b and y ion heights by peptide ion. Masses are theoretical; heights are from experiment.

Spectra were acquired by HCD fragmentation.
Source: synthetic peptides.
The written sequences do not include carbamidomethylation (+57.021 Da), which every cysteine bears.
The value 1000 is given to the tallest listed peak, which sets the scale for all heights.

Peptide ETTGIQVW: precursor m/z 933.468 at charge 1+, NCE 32
205.097, 894 "y1"
231.098, 151 "b2"
304.166, 227 "y2"
332.145, 61 "b3"
389.167, 1000 "b4"
432.224, 227 "y3"
502.251, 758 "b5"
630.309, 500 "b6"
729.378, 242 "b7"

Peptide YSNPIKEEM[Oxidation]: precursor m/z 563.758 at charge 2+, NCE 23
166.053, 140 "y1"
251.103, 220 "b2"
295.096, 30 "y2"
365.146, 210 "b3"
381.689, 120 "y6^2"
424.138, 20 "y3"
438.710, 460 "y7^2"
462.198, 20 "b4"
482.226, 40 "y8^2"
552.233, 120 "y4"
575.282, 30 "b5"
665.317, 70 "y5"
703.377, 20 "b6"
762.370, 1000 "y6"
832.420, 30 "b7"
876.413, 300 "y7"
961.463, 130 "b8"
963.445, 120 "y8"

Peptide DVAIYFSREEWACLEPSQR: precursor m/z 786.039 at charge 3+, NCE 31
175.119, 80 "y1"
215.103, 420 "b2"
244.135, 50 "y4^2"
286.140, 580 "b3"
303.178, 20 "y2"
390.210, 30 "y3"
399.224, 100 "b4"
445.213, 20 "y7^2"
487.262, 630 "y4"
616.305, 190 "y5"
729.389, 180 "y6"
734.349, 40 "b12^2"
780.865, 20 "y12^2"
824.381, 120 "y13^2"
889.420, 240 "y7"
897.915, 340 "y14^2"
960.457, 130 "y8"
979.447, 1000 "y15^2"
1027.470, 20 "b17^2"
1035.989, 310 "y16^2"
1071.507, 370 "y17^2"
1146.536, 60 "y9"
1210.574, 170 "b10"
1396.653, 50 "b11"
1467.690, 50 "b12"

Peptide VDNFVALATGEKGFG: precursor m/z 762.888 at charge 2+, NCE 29
215.103, 160 "b2"
223.108, 60 "y2"
280.129, 10 "y3"
329.146, 580 "b3"
408.224, 360 "y4"
476.214, 620 "b4"
537.267, 70 "y5"
575.282, 200 "b5"
594.288, 320 "y6"
646.320, 120 "b6"
651.838, 10 "b13^2"
695.336, 470 "y7"
759.404, 50 "b7"
766.373, 640 "y8"
830.441, 40 "b8"
879.457, 460 "y9"
931.488, 10 "b9"
950.494, 1000 "y10"
1049.563, 400 "y11"
1196.631, 70 "y12"
1302.669, 70 "b13"
1310.674, 50 "y13"
1425.701, 40 "y14"

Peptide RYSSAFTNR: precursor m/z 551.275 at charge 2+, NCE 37
175.119, 1000 "y1"
289.162, 110 "y2"
320.172, 50 "b2"
390.210, 70 "y3"
407.204, 100 "b3"
464.220, 20 "b8^2"
494.236, 120 "b4"
537.278, 340 "y4"
565.273, 700 "b5"
608.315, 150 "y5"
712.341, 640 "b6"
782.379, 790 "y7"
813.389, 270 "b7"
927.432, 360 "b8"
945.442, 890 "y8"

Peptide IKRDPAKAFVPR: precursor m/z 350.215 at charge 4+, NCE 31
136.589, 60 "y2^2"
175.119, 520 "y1"
186.124, 20 "y3^2"
199.647, 40 "b3^2"
257.161, 830 "b4^2"
272.172, 1000 "y2"
294.184, 20 "b8^3"
343.206, 10 "b9^3"
359.224, 110 "y6^2"
371.240, 210 "y3"
376.229, 10 "b10^3"
394.742, 60 "y7^2"
398.287, 10 "b3"
405.253, 60 "b7^2"
428.923, 110 "y11^3"
440.772, 100 "b8^2"
443.269, 240 "y8^2"
513.314, 120 "b4"
514.306, 90 "b9^2"
518.309, 380 "y4"
589.346, 470 "y5"
681.404, 40 "b6"
717.441, 130 "y6"
788.478, 90 "y7"
809.499, 20 "b7"

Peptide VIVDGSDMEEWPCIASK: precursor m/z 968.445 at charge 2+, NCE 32
147.113, 50 "y1"
213.160, 550 "b2"
234.145, 110 "y2"
305.182, 210 "y3"
312.228, 40 "b3"
418.266, 80 "y4"
427.255, 30 "b4"
571.309, 10 "b6"
578.297, 60 "y5"
675.349, 1000 "y6"
686.336, 30 "b7"
861.429, 250 "y7"
946.419, 20 "b9"
990.471, 110 "y8"
1075.461, 20 "b10"
1119.514, 110 "y9"
1250.554, 70 "y10"
1261.541, 10 "b11"
1365.581, 60 "y11"
1452.613, 40 "y12"
1509.635, 60 "y13"
1624.662, 110 "y14"
1723.730, 50 "y15"

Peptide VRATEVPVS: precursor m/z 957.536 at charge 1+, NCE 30
256.177, 240 "b2"
302.171, 370 "y3"
327.214, 110 "b3"
428.262, 90 "b4"
557.304, 1000 "b5"
656.373, 690 "b6"
852.494, 540 "b8"

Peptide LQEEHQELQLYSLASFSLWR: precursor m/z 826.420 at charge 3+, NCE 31
175.119, 140 "y1"
242.150, 220 "b2"
361.198, 130 "y2"
371.193, 50 "b3"
383.180, 10 "b6^2"
447.701, 120 "b7^2"
474.282, 90 "y3"
504.243, 150 "b8^2"
561.314, 250 "y4"
568.273, 640 "b9^2"
624.815, 260 "b10^2"
637.294, 70 "b5"
706.346, 40 "b11^2"
708.383, 320 "y5"
749.862, 90 "b12^2"
765.353, 80 "b6"
795.415, 860 "y6"
866.452, 1000 "y7"
894.395, 350 "b7"
979.536, 360 "y8"
1007.479, 330 "b8"
1066.568, 690 "y9"
1135.538, 400 "b9"
1229.631, 300 "y10"
1248.622, 190 "b10"
1342.715, 70 "y11"
1411.685, 10 "b11"

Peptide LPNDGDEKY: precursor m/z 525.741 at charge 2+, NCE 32
182.081, 140 "y1"
211.144, 80 "b2"
310.176, 110 "y2"
325.187, 20 "b3"
439.219, 130 "y3"
440.214, 50 "b4"
469.199, 1000 "y8^2"
554.246, 20 "y4"
611.267, 100 "y5"
612.262, 130 "b6"
726.294, 150 "y6"
741.305, 70 "b7"
840.337, 360 "y7"
869.400, 40 "b8"
937.390, 330 "y8"

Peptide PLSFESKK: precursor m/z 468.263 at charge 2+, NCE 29
147.113, 170 "y1"
211.144, 290 "b2"
275.208, 60 "y2"
298.176, 80 "b3"
362.240, 110 "y3"
363.195, 30 "y6^2"
419.737, 10 "y7^2"
491.282, 50 "y4"
574.287, 60 "b5"
638.351, 100 "y5"
661.319, 10 "b6"
725.383, 1000 "y6"
789.414, 60 "b7"
838.467, 390 "y7"

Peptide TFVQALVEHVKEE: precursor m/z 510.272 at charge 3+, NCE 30
148.060, 120 "y1"
249.123, 1000 "b2"
277.103, 100 "y2"
321.166, 60 "y5^2"
348.192, 90 "b3"
385.688, 30 "y6^2"
405.198, 330 "y3"
435.222, 150 "y7^2"
476.250, 30 "b4"
491.764, 110 "y8^2"
504.266, 210 "y4"
527.282, 430 "y9^2"
547.287, 30 "b5"
591.312, 450 "y10^2"
640.846, 870 "y11^2"
714.380, 70 "y12^2"
759.440, 30 "b7"
770.368, 250 "y6"
869.436, 290 "y7"
982.520, 220 "y8"
1053.557, 480 "y9"
1181.616, 30 "y10"

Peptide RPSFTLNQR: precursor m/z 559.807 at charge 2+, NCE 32
175.119, 500 "y1"
481.756, 250 "y8^2"
589.309, 250 "b5"
702.393, 250 "b6"
816.436, 250 "b7"
865.453, 250 "y7"
944.495, 250 "b8"
962.505, 1000 "y8"